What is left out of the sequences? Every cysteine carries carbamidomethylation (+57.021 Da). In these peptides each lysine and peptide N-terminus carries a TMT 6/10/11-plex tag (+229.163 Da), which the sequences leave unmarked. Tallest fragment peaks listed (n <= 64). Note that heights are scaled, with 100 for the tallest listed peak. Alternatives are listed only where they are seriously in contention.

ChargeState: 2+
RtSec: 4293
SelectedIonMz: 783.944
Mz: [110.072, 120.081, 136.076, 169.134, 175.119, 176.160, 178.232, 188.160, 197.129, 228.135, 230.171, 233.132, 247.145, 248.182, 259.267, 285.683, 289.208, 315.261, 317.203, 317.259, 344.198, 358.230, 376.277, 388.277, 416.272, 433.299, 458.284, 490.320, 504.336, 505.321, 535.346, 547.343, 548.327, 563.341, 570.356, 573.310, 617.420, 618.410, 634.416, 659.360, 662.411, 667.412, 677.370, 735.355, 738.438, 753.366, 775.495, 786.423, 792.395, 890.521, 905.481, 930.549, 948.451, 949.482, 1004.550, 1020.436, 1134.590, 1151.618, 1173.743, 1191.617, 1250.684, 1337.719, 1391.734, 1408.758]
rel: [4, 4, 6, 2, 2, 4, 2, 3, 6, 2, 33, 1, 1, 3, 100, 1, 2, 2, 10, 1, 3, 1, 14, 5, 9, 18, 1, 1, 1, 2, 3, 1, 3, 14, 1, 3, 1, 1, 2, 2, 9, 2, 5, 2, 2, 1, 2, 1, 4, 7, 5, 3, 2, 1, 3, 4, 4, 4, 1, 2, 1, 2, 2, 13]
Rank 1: QFDDTLLEK (90%)
Mods: only the fixed ones
Monoisotopic mass: 1565.8707 Da
Matched intensity: 18%
Cleavages seen: 5 of 8
From protein: Probable endonuclease 4 (nfo, P54476)
Location: 285-293
Observed mass: 1565.873 Da
Peak labels: y1 = 376.28 | y2 = 505.32 | y3 = 618.41 | b1 = 358.23 | b4 = 735.36 | b6 = 949.48 | b8 = 1191.62 | y6-NH3 = 930.55 | immonium F = 120.08 | whole tag = 230.17

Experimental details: In terms of species, the sample is from Bacillus subtilis PY79. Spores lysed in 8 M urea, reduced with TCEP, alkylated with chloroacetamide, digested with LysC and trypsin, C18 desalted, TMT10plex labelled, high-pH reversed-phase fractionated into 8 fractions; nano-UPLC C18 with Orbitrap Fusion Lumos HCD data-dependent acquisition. Proteolysis was carried out with trypsin.